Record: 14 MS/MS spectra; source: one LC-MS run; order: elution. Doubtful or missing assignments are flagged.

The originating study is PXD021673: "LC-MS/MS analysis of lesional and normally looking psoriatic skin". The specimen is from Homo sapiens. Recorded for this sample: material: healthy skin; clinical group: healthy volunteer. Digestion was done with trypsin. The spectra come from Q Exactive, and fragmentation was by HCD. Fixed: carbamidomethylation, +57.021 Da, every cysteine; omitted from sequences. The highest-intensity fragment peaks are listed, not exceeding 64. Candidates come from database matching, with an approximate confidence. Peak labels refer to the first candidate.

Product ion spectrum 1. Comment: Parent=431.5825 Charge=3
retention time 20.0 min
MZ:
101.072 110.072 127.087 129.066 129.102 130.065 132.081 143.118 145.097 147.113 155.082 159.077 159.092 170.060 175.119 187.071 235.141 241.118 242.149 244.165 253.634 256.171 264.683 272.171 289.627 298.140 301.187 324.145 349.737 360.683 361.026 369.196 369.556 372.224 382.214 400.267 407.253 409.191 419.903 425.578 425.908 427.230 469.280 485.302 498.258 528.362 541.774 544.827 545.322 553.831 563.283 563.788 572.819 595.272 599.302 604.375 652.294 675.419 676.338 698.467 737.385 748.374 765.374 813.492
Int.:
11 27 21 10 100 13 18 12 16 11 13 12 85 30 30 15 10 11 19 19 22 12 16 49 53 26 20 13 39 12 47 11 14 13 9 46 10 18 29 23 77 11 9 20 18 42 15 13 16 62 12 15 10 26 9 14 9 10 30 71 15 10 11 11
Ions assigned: y(1) 175.119; y(2) 272.171; y(3) 400.267; y(4) 528.362; y(4)^2+ 264.683; y(6) 698.467; y(6)^2+ 349.737; y(7) 813.492; y(7)^2+ 407.253; y(8)^2+ 485.302; y(9)^2+ 553.831; y(9)^3+ 369.556; b(2) 324.145; b(4) 595.272; b(4)^2+ 298.140; b(5) 652.294; b(6) 765.374; y(4)-17^2+ 256.171; y(9)-17^2+ 545.322; b(4)-17^2+ 289.627; a(6) 737.385; precursor-18^3+ 425.578; precursor-17^3+ 425.908; internal HRN(deam) 409.191; Imm-H 110.072; Imm-W 159.092
Ranked matches:
  WHRN(deam)GIKKPR, very strong, 99%
Precursor error: -0.4 ppm | Species: Homo sapiens

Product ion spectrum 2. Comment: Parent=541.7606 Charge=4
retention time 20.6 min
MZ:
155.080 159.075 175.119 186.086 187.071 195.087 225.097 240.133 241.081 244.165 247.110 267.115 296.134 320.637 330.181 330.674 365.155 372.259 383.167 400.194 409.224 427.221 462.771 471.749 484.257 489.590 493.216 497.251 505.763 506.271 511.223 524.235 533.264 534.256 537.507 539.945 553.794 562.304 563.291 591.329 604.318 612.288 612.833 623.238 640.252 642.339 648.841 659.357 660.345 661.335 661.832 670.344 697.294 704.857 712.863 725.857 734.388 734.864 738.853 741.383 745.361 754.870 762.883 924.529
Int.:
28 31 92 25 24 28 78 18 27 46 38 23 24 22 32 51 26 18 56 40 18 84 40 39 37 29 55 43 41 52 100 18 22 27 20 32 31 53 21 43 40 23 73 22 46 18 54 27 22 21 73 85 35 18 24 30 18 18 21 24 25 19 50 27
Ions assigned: y(1) 175.119; y(4) 506.271; y(5) 563.291; y(6) 660.345; y(6)^2+ 330.674; y(9)^2+ 505.763; y(10)^2+ 562.304; y(11)^2+ 612.833; y(12)^2+ 670.344; y(13)^2+ 734.388; y(14)^2+ 762.883; b(2) 225.097; b(3) 296.134; b(4) 383.167; b(5) 511.223; b(6)^2+ 320.637; b(7) 697.294; y(6)-18 642.339; y(9)-17^2+ 497.251; y(10)-17^2+ 553.794; y(11)-17^2+ 604.318; y(12)-18^2+ 661.335; y(12)-17^2+ 661.832; y(13)-17^2+ 725.857; b(4)-18 365.155; b(5)-18 493.216; b(5)-18^2+ 247.110; b(6)-17 623.238; precursor-17^4+ 537.507; internal PG 155.080; internal SA 159.075; internal GQ 186.086; internal EG 187.071; internal GH 195.087
Ranked matches:
  HSASQEGQDTIRGHPGSSR(cit)R, moderate, 70%
  HSASQEGQDTIR(cit)GHPGSSRR, very weak, 15%
Species: Homo sapiens

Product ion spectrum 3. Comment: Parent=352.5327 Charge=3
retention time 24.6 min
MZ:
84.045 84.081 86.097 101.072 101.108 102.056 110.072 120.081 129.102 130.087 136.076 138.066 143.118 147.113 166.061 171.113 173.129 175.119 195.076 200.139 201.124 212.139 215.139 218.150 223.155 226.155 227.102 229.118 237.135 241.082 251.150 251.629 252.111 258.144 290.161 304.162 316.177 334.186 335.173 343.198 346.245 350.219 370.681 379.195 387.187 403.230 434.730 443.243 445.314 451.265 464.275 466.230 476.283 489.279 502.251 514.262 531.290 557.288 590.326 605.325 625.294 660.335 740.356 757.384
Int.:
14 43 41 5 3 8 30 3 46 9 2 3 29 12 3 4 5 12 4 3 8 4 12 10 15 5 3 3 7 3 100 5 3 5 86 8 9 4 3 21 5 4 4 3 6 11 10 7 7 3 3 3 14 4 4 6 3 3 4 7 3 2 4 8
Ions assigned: y(1) 175.119; y(2) 304.162; y(3) 403.230; y(4) 531.290; y(5) 660.335; y(6) 757.384; y(6)^2+ 379.195; y(7)^2+ 443.243; b(2) 171.113; y(4)-17 514.262; y(6)-17 740.356; y(6)-17^2+ 370.681; y(7)-17^2+ 434.730; a(2) 143.118; Imm-E-18 84.045; Imm-K-17 84.081; Imm-L/I 86.097; Imm-Q 101.072; Imm-K 101.108; Imm-E 102.056
Ranked matches:
  GLKPEQVER, very strong, 98%
Precursor error: -0.8 ppm | Species: Homo sapiens

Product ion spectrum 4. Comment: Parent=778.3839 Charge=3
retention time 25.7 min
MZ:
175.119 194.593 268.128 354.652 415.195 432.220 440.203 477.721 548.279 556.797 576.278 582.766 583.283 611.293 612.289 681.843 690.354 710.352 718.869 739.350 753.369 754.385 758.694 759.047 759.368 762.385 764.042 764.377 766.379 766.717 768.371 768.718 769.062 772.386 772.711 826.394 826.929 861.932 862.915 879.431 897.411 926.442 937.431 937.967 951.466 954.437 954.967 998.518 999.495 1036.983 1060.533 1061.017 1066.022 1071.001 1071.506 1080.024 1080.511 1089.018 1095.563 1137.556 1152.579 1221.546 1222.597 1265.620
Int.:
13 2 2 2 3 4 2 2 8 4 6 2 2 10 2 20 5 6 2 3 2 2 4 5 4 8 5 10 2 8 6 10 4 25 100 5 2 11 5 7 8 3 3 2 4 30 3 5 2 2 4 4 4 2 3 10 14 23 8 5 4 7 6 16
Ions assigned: y(1) 175.119; y(4) 432.220; y(6) 576.278; y(11)^2+ 556.797; y(14)^2+ 690.354; y(15)^2+ 718.869; y(16)^2+ 754.385; y(19)^2+ 861.932; y(20)^2+ 926.442; y(21)^2+ 954.967; y(24)^2+ 1089.018; b(6) 611.293; b(8) 739.350; b(9) 826.394; b(10) 897.411; b(11) 954.437; b(11)^2+ 477.721; b(13)^2+ 582.766; b(14) 1221.546; b(19)^2+ 879.431; b(21)^2+ 951.466; b(24)^2+ 1080.024; y(4)-17 415.195; y(10)-17 998.518; y(11)-17 1095.563; y(11)-17^2+ 548.279; y(12)-17 1152.579; y(13)-17 1265.620; y(14)-17^2+ 681.843; y(15)-17^2+ 710.352; y(24)-17^2+ 1080.511; b(10)-18^2+ 440.203; b(24)-18^2+ 1071.001; b(24)-17^2+ 1071.506; precursor-18^3+ 772.386; precursor-17^3+ 772.711; internal GPP(ox) 268.128
Ranked matches:
  RGPNGEAGSAGPP(ox)GPP(ox)GLRGSP(ox)GSR, moderate, 70%

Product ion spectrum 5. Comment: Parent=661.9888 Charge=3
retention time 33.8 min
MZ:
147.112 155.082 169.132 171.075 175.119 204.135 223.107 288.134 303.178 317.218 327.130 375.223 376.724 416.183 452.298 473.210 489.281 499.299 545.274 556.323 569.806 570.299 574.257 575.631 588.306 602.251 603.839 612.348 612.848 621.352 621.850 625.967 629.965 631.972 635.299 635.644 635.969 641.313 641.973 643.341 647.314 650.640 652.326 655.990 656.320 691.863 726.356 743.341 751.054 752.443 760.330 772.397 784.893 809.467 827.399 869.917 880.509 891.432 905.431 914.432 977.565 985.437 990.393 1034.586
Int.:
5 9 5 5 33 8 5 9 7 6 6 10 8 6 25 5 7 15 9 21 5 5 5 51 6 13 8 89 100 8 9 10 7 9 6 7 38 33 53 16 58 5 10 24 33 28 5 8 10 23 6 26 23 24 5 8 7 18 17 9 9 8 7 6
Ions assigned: none made
Ranked matches: no peptide assigned

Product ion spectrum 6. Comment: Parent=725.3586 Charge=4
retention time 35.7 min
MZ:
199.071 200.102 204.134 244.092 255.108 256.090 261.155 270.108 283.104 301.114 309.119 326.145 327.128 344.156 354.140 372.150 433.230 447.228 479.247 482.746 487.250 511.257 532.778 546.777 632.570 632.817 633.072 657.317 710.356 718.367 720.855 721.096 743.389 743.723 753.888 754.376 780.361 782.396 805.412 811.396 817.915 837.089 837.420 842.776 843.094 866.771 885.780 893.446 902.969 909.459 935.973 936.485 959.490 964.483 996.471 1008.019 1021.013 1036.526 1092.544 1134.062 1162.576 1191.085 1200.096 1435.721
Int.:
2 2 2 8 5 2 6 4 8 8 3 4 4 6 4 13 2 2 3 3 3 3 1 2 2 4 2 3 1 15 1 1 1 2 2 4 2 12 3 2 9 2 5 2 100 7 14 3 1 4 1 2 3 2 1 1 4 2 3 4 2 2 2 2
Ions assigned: y(2) 204.134; y(3) 261.155; y(5) 487.250; y(7) 657.317; y(8) 754.376; y(9) 811.396; y(12) 996.471; y(16) 1435.721; y(16)^2+ 718.367; y(16)^3+ 479.247; y(17)^2+ 753.888; y(18)^2+ 782.396; y(19)^2+ 817.915; y(21)^2+ 902.969; y(22)^2+ 959.490; y(23)^2+ 1008.019; y(24)^2+ 1036.526; y(25)^3+ 743.389; y(27)^3+ 805.412; y(28)^3+ 843.094; y(29)^3+ 866.771; y(30)^3+ 885.780; y(31)^3+ 909.459; b(3) 244.092; b(4) 301.114; b(5) 372.150; b(4)-18 283.104; b(5)-18 354.140; b(18)-17^2+ 780.361; a(5) 344.156; precursor-18^4+ 720.855; precursor-17^4+ 721.096; internal AGA 200.102; y(25)^3+ iso1 743.723
Ranked matches:
  GDAGAP(ox)GERGPP(ox)GLAGAP(ox)GLRGGAGPP(ox)GPEGGK, moderate, 70%

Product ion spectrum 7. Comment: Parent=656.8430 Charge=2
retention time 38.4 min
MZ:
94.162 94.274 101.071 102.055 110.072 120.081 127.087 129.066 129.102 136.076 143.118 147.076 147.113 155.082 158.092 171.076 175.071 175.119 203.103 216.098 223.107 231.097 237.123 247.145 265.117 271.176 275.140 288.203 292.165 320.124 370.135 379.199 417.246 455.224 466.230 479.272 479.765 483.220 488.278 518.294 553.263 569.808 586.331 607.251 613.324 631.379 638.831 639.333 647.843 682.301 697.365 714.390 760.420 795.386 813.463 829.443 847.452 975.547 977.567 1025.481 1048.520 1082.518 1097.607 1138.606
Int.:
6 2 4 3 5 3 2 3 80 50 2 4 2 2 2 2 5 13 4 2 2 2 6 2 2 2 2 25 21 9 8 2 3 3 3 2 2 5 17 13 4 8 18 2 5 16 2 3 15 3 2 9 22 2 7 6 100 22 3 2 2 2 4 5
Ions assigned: y(1) 175.119; y(2) 288.203; y(3) 417.246; y(4) 518.294; y(5) 631.379; y(6) 760.420; y(7) 847.452; y(8) 975.547; y(8)^2+ 488.278; y(9) 1138.606; y(9)^2+ 569.808; y(10)^2+ 613.324; b(2) 175.071; b(4) 466.230; b(5) 553.263; b(6) 682.301; b(7) 795.386; b(9) 1025.481; y(1)-17 158.092; y(2)-17 271.176; y(7)-18 829.443; y(8)-18^2+ 479.272; y(8)-17^2+ 479.765; b(3)-18 320.124; a(2) 147.076; precursor-18^2+ 647.843; internal TE-28 203.103; internal TE 231.097; internal YK 292.165; internal SYK 379.199; Imm-E 102.055; Imm-Y 136.076
Ranked matches:
  SSYKSEITELR, very strong, 99%
Precursor error: +3.4 ppm | Species: Homo sapiens

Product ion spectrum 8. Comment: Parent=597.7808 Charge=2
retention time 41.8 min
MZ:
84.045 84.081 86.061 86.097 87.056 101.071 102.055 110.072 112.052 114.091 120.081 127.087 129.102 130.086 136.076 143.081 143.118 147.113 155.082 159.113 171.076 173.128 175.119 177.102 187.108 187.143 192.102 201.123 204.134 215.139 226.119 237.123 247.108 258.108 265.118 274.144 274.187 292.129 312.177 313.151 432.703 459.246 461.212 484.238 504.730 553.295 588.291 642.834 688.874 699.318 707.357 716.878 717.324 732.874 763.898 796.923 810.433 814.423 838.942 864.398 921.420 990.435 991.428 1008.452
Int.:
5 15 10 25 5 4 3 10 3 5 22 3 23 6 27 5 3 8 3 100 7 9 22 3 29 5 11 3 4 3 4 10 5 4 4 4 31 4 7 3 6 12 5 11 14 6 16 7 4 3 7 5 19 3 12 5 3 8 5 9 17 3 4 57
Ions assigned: y(1) 175.119; y(2) 312.177; y(3) 459.246; y(4) 588.291; y(5) 717.324; y(6) 864.398; y(6)^2+ 432.703; y(7) 921.420; y(7)^2+ 461.212; y(8) 1008.452; y(8)^2+ 504.730; b(2) 187.108; y(5)-18 699.318; y(8)-18 990.435; y(8)-17 991.428; b(4)-18 313.151; a(2) 159.113; internal SGF 292.129; Imm-E-18 84.045; Imm-E 102.055; Imm-H 110.072; Imm-F 120.081
Ranked matches:
  SVSGFEEFHR, very strong, 99%
Precursor error: +0.4 ppm | Species: Homo sapiens

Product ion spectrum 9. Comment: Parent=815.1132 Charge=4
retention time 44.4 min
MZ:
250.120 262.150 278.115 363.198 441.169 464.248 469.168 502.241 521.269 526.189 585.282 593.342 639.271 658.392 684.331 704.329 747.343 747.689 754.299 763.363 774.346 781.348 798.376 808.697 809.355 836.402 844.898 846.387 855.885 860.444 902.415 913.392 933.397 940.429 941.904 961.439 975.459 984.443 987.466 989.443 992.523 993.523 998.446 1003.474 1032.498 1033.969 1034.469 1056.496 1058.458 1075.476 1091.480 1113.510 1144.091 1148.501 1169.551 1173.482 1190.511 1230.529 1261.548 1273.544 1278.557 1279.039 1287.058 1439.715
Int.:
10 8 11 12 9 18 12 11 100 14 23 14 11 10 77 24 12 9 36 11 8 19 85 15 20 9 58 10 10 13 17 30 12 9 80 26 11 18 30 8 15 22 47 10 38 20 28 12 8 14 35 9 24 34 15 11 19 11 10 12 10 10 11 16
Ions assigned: y(2) 262.150; y(3) 363.198; y(4) 464.248; y(5) 521.269; y(6) 684.331; y(7) 798.376; y(8) 961.439; y(9) 1075.476; y(10) 1190.511; y(11) 1261.548; y(21)^3+ 781.348; b(15)^2+ 774.346; b(16)^2+ 855.885; b(17)^2+ 913.392; b(18)^2+ 941.904; b(19)^2+ 998.446; b(20)^2+ 1033.969; b(21)^2+ 1091.480; b(22)^2+ 1148.501; b(24)^2+ 1287.058; y(9)-17 1058.458; y(10)-17 1173.482; b(10)-18 984.443; b(18)-17^2+ 933.397; b(19)-18^2+ 989.443; internal NY-28 250.120; internal NY 278.115; b(20)^2+ iso1 1034.469
Ranked matches:
  SSQSSTLSHSNRGSMYDGLADNYNYGTTSR isolated at M+1, very strong, 99%
Species: Homo sapiens

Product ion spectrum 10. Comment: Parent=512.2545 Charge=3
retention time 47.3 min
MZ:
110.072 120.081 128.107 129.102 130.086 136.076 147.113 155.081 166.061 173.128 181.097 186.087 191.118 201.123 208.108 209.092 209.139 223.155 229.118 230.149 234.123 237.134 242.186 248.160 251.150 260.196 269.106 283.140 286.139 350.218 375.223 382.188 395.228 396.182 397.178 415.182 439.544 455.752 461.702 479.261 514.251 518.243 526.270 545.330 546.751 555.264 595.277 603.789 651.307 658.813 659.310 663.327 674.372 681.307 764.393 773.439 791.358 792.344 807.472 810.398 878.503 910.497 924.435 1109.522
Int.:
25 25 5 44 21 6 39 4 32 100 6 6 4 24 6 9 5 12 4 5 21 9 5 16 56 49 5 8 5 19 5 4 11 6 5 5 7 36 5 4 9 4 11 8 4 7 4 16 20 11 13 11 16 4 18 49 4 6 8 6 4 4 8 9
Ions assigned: y(1) 147.113; y(2) 248.160; y(3) 395.228; y(4) 526.270; y(5) 663.327; y(6) 810.398; y(7) 924.435; y(9) 1109.522; y(9)^2+ 555.264; y(10)^2+ 603.789; b(2) 201.123; y(1)-18 129.102; y(1)-17 130.086; y(2)-18 230.149; y(8)-17^2+ 518.243; y(9)-17^2+ 546.751; y(10)-17^2+ 595.277; y(11)-18^2+ 658.813; y(11)-17^2+ 659.310; a(2) 173.128; internal PG 155.081; internal GQ 186.087; internal HM 269.106; internal QPG 283.140; internal PGQNFH 681.307; Imm-H 110.072; Imm-F 120.081
Ranked matches:
  TVQPGQNFHMFTK, very strong, 99%
Precursor error: +1.2 ppm | Species: Homo sapiens

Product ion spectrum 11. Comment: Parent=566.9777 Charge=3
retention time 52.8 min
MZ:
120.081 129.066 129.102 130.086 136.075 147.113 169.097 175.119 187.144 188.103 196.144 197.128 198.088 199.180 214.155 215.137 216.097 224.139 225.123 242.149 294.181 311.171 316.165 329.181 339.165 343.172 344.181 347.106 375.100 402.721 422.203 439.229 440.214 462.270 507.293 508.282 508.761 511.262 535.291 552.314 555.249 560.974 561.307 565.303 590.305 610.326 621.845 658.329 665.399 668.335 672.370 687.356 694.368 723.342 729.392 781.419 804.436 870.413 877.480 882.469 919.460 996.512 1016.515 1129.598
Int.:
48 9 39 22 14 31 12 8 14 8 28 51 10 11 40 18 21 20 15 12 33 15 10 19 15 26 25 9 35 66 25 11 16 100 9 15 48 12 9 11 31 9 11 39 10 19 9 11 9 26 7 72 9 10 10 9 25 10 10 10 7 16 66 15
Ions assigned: y(1) 147.113; y(2) 294.181; y(4) 462.270; y(7) 804.436; y(7)^2+ 402.721; y(8) 919.460; y(9) 1016.515; y(9)^2+ 508.761; y(10) 1129.598; y(10)^2+ 565.303; y(11)^2+ 621.845; y(12)^2+ 672.370; y(13)^2+ 729.392; b(2) 242.149; y(1)-18 129.102; y(1)-17 130.086; b(2)-18 224.139; b(2)-17 225.123; b(3)-17 339.165; b(4)-18 439.229; b(4)-17 440.214; b(5)-18 552.314; b(6)-18 665.399; b(8)-18 877.480; b(11)-18^2+ 610.326; b(13)-18^2+ 694.368; a(2) 214.155; precursor-18^3+ 560.974; internal PA 169.097; internal TI-28 187.144; internal NT-28 188.103; internal TI-18 197.128; internal NT-18 198.088; internal TI 215.137; internal NT 216.097; internal LNT-18 311.171; internal PAF 316.165; internal LNT 329.181; internal DAR 343.172; internal PDARD 555.249; Imm-F 120.081; precursor-18^3+ iso1 561.307
Ranked matches:
  QLNTILPDARDPAFK, very strong, 99%
Precursor error: +0.7 ppm | Species: Homo sapiens

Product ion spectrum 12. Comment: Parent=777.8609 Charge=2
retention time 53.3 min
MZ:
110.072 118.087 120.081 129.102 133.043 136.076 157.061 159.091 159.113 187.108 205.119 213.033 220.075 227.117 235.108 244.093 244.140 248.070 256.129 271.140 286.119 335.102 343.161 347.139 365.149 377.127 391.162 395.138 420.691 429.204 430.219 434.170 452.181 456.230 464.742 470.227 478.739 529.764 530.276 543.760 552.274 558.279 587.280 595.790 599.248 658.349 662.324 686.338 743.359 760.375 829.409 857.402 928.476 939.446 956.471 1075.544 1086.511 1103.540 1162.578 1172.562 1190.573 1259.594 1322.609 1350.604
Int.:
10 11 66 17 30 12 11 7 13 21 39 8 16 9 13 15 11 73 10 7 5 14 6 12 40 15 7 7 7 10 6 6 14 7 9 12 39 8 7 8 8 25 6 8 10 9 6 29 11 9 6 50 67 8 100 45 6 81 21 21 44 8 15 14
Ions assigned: y(1) 118.087; y(2) 205.119; y(3) 365.149; y(4) 452.181; y(5) 599.248; b(2) 244.140; b(3) 430.219; b(4) 558.279; b(5) 686.338; b(6) 743.359; b(7) 857.402; b(7)^2+ 429.204; b(8) 956.471; b(8)^2+ 478.739; b(9) 1103.540; b(9)^2+ 552.274; b(10) 1190.573; b(10)^2+ 595.790; b(11) 1350.604; y(2)-18 187.108; y(3)-18 347.139; y(4)-18 434.170; b(2)-17 227.117; b(7)-17^2+ 420.691; b(8)-17 939.446; b(8)-17^2+ 470.227; b(9)-17 1086.511; b(9)-17^2+ 543.760; b(10)-18 1172.562; b(10)-17^2+ 587.280; a(7) 829.409; a(8) 928.476; a(9) 1075.544; a(10) 1162.578; a(11) 1322.609; internal SC-28 220.075; internal FS 235.108; internal SC 248.070; internal GNV 271.140; internal SCS 335.102; internal FSC-18 377.127; internal FSC 395.138; Imm-F 120.081; Imm-C(cam) 133.043; Imm-W 159.091
Ranked matches:
  SRWQQGNVFSCSV, very strong, 99%
Precursor error: +1.8 ppm

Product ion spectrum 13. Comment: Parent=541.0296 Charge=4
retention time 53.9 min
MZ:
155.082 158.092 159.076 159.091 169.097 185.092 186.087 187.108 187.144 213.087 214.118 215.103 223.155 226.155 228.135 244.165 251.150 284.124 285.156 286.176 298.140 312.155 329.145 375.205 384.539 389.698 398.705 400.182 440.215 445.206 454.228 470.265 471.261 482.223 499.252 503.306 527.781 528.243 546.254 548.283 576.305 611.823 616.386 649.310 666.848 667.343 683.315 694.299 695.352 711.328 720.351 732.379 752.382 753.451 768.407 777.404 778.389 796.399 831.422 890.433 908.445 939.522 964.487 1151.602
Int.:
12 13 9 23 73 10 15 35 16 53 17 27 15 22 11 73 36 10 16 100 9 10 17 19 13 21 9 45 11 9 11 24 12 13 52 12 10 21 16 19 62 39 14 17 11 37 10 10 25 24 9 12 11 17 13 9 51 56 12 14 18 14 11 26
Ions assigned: y(2) 244.165; y(3) 375.205; y(4) 503.306; y(5) 616.386; y(6) 753.451; y(7) 939.522; y(7)^2+ 470.265; y(8)^2+ 527.781; y(9) 1151.602; y(9)^2+ 576.305; y(9)^3+ 384.539; y(10)^2+ 611.823; y(14)^2+ 831.422; b(2) 215.103; b(5) 499.252; b(7) 711.328; y(2)-18 226.155; y(11)-18^2+ 666.848; y(11)-17^2+ 667.343; y(17)-18^2+ 964.487; b(5)-17 482.223; b(7)-17 694.299; a(2) 187.108; a(3) 286.176; internal NA-28 158.092; internal AP 169.097; internal PD-28 185.092; internal NA 186.087; internal PD 213.087; internal VN 214.118; internal HL-28 223.155; internal VQ 228.135; internal HL 251.150; internal APD 284.124; internal VNA 285.156; internal PDV 312.155; internal DVN 329.145; internal DVNA 400.182; internal PDVQ 440.215; internal PDWHL 649.310; internal PDWHLK 777.404; Imm-W 159.091
Ranked matches:
  VDVNAPDVQAPDWHLKMPK isolated at M+1, very strong, 99%
Species: Homo sapiens

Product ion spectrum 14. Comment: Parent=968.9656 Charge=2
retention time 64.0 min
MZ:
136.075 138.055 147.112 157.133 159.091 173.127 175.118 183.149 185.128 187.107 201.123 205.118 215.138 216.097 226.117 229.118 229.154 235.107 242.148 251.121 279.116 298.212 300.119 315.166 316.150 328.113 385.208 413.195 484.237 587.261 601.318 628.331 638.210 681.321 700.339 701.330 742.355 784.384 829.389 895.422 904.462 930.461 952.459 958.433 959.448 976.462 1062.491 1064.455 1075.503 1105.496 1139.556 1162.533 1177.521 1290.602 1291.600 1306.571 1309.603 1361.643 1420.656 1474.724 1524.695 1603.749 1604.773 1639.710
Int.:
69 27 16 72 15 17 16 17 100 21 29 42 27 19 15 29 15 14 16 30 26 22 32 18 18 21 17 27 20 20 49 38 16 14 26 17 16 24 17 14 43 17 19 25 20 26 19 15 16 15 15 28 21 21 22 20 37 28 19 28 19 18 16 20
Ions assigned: y(2) 205.118; y(7) 784.384; y(9) 1075.503; y(10) 1162.533; y(11) 1309.603; y(13) 1524.695; y(14) 1639.710; b(2) 185.128; b(3) 298.212; b(6) 628.331; b(11) 1290.602; b(12) 1361.643; b(12)^2+ 681.321; b(13) 1474.724; y(2)-18 187.107; y(3)-18 316.150; y(8)-17 895.422; y(11)-18 1291.600; a(2) 157.133; internal LD-28 201.123; internal SQ 216.097; internal LD 229.118; internal FS 235.107; Imm-Y 136.075
Ranked matches:
  ALLDSQFSYQHAIEESV, very strong, 99%
Precursor error: -2.5 ppm | Species: Homo sapiens